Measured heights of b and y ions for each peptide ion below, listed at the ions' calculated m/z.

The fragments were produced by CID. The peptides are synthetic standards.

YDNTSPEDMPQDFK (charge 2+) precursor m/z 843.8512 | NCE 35
279.10: I = 1 <b2>
294.18: I = 4 <y2>
393.14: I = 2 <b3>
409.21: I = 1 <y3>
440.70: I = 1 <y7^2+>
494.19: I = 4 <b4>
505.22: I = 1 <y8^2+>
537.27: I = 1 <y4>
553.74: I = 1 <y9^2+>
581.22: I = 12 <b5>
597.26: I = 1 <y10^2+>
634.32: I = 29 <y5>
647.78: I = 1 <y11^2+>
678.27: I = 1 <b6>
704.81: I = 5 <y12^2+>
762.32: I = 1 <y13^2+>
765.36: I = 14 <y6>
807.32: I = 3 <b7>
880.39: I = 5 <y7>
922.34: I = 7 <b8>
1009.43: I = 1 <y8>
1053.38: I = 9 <b9>
1106.48: I = 100 <y9>
1193.51: I = 21 <y10>
1278.49: I = 2 <b11>
1294.56: I = 5 <y11>
1393.52: I = 6 <b12>
1408.60: I = 1 <y12>
1523.63: I = 1 <y13>
1540.59: I = 3 <b13>

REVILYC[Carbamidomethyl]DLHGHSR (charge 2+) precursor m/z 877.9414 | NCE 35
262.15: I = 1 <y2>
286.15: I = 2 <b2>
385.22: I = 2 <b3>
399.21: I = 3 <y3>
411.20: I = 1 <y7^2+>
456.23: I = 3 <y4>
491.22: I = 1 <y8^2+>
498.30: I = 2 <b4>
525.26: I = 1 <b8^2+>
572.75: I = 1 <y9^2+>
581.80: I = 1 <b9^2+>
593.29: I = 5 <y5>
611.39: I = 4 <b5>
629.29: I = 4 <y10^2+>
650.33: I = 1 <b10^2+>
678.84: I = 3 <b11^2+>
706.37: I = 100 <y6>
735.37: I = 2 <y12^2+>
747.37: I = 6 <b12^2+>
774.45: I = 5 <b6>
790.89: I = 6 <b13^2+>
799.89: I = 7 <y13^2+>
821.40: I = 4 <y7>
934.48: I = 2 <b7>
981.43: I = 5 <y8>
1049.51: I = 90 <b8>
1144.50: I = 7 <y9>
1162.59: I = 4 <b9>
1257.58: I = 5 <y10>
1299.65: I = 7 <b10>
1356.67: I = 4 <b11>
1370.66: I = 3 <y11>
1469.73: I = 5 <y12>
1493.73: I = 2 <b12>
1580.76: I = 2 <b13>
1598.77: I = 4 <y13>

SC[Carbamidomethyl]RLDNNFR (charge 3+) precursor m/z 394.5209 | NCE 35
161.60: I = 1 <y2^2+>
175.12: I = 6 <y1>
202.59: I = 6 <b3^2+>
218.62: I = 1 <y3^2+>
248.07: I = 13 <b2>
259.13: I = 7 <b4^2+>
275.64: I = 7 <y4^2+>
316.64: I = 53 <b5^2+>
322.19: I = 36 <y2>
333.15: I = 2 <y5^2+>
373.67: I = 35 <b6^2+>
404.17: I = 10 <b3>
430.69: I = 8 <b7^2+>
436.23: I = 25 <y3>
467.75: I = 100 <y7^2+>
504.22: I = 1 <b8^2+>
517.26: I = 11 <b4>
547.76: I = 45 <y8^2+>
550.27: I = 35 <y4>
632.28: I = 10 <b5>
665.30: I = 7 <y5>
746.33: I = 2 <b6>
778.38: I = 1 <y6>
860.37: I = 1 <b7>

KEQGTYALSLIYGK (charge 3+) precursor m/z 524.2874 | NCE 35
184.10: I = 1 <y3^2+>
193.61: I = 1 <b3^2+>
204.13: I = 9 <y2>
222.12: I = 1 <b4^2+>
258.14: I = 2 <b2>
272.64: I = 1 <b5^2+>
297.19: I = 4 <y5^2+>
340.70: I = 15 <y6^2+>
354.17: I = 3 <b6^2+>
367.20: I = 44 <y3>
386.20: I = 1 <b3>
397.24: I = 17 <y7^2+>
432.76: I = 16 <y8^2+>
443.22: I = 1 <b4>
446.23: I = 43 <b8^2+>
480.28: I = 100 <y4>
489.75: I = 26 <b9^2+>
514.29: I = 7 <y9^2+>
544.27: I = 9 <b5>
546.29: I = 38 <b10^2+>
593.33: I = 43 <y11^2+>
593.37: I = 43 <y5>
602.83: I = 49 <b11^2+>
657.36: I = 1 <y12^2+>
680.40: I = 81 <y6>
684.36: I = 24 <b12^2+>
707.34: I = 17 <b6>
712.87: I = 7 <b13^2+>
721.88: I = 1 <y13^2+>
778.37: I = 32 <b7>
793.48: I = 20 <y7>
864.52: I = 4 <y8>
891.46: I = 11 <b8>
978.49: I = 4 <b9>
1027.58: I = 1 <y9>
1091.57: I = 2 <b10>
1204.66: I = 1 <b11>

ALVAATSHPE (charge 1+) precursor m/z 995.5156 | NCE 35
284.20: I = 1 <b3>
355.23: I = 2 <b4>
382.17: I = 7 <y3>
426.27: I = 4 <b5>
469.20: I = 6 <y4>
527.32: I = 6 <b6>
570.25: I = 7 <y5>
614.35: I = 6 <b7>
641.29: I = 7 <y6>
712.33: I = 6 <y7>
751.41: I = 100 <b8>
811.39: I = 3 <y8>
848.46: I = 10 <b9>
924.48: I = 1 <y9>

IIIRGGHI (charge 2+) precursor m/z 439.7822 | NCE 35
132.10: I = 2 <y1>
192.11: I = 1 <y4^2+>
227.18: I = 15 <b2>
269.16: I = 3 <y2>
270.16: I = 1 <y5^2+>
277.19: I = 1 <b5^2+>
305.71: I = 1 <b6^2+>
326.70: I = 14 <y6^2+>
340.26: I = 2 <b3>
374.23: I = 100 <b7^2+>
383.20: I = 75 <y4>
383.24: I = 75 <y7^2+>
496.36: I = 5 <b4>
539.30: I = 10 <y5>
553.38: I = 1 <b5>
610.40: I = 8 <b6>
652.39: I = 73 <y6>
747.46: I = 26 <b7>
765.47: I = 12 <y7>